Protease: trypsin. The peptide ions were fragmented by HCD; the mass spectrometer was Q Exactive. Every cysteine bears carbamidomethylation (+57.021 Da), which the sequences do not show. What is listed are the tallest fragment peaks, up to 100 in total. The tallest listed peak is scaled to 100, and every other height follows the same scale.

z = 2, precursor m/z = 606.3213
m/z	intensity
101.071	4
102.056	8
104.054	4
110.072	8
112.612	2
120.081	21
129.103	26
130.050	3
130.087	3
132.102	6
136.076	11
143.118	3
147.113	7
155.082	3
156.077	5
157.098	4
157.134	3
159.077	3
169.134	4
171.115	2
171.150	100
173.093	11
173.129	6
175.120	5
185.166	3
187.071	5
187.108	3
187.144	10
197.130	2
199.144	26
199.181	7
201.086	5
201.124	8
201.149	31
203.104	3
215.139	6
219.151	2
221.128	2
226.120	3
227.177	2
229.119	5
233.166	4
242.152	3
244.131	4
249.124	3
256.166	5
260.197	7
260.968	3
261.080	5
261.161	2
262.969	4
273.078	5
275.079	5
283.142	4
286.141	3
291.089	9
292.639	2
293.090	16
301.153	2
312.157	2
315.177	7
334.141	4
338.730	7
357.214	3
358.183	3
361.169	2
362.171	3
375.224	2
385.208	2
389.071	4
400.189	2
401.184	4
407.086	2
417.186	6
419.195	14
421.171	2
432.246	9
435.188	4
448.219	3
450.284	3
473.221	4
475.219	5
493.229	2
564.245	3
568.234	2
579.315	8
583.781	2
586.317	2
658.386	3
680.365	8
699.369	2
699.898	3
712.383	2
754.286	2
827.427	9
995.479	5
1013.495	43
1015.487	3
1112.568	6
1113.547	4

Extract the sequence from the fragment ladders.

Precursor (2+) at m/z 606.3213: neutral mass 1210.628 Da.

y series read C-terminus first; origin at water plus a proton (19.018):
y1 132.102: +113.084 = L/I
y2 260.197: +128.095 = K
y3 375.224: +115.027 = D
y4 432.246: +57.022 = G
y5 579.315: +147.069 = F
y6 680.365: +101.050 = T
y7 827.427: +147.062 = F
y 1013.495: +186.068 = a gap that fits W, or A + D, or E + G (order open)
y 1112.568: +99.073 = V
From the final y ion to the full peptide (MH+): 99.07 = V

b series from the N-terminal end, starting value H+ (1.007):
b2 199.144: +198.137 = possibly V + V
b3 256.166: +57.022 = G
b4 385.208: +129.042 = E

Result: VVGEFTFGDKL, 1210.623 Da (calculated). Telling L from I takes more than these masses.

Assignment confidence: confident, 99%
Peak labels: {"132.10": "y1", "260.20": "y2", "375.22": "y3", "432.25": "y4", "579.32": "y5", "680.37": "y6", "827.43": "y7", "1013.50": "y9", "1112.57": "y10", "199.14": "b2", "256.17": "b3", "385.21": "b4", "357.21": "y3-H2O", "995.48": "y9-H2O", "171.15": "a2", "286.14": "internal VGE", "301.15": "internal GDK", "334.14": "internal GEF", "421.17": "internal TFGD", "435.19": "internal GEFT", "448.22": "internal FGDK", "102.06": "imm E", "120.08": "imm F"}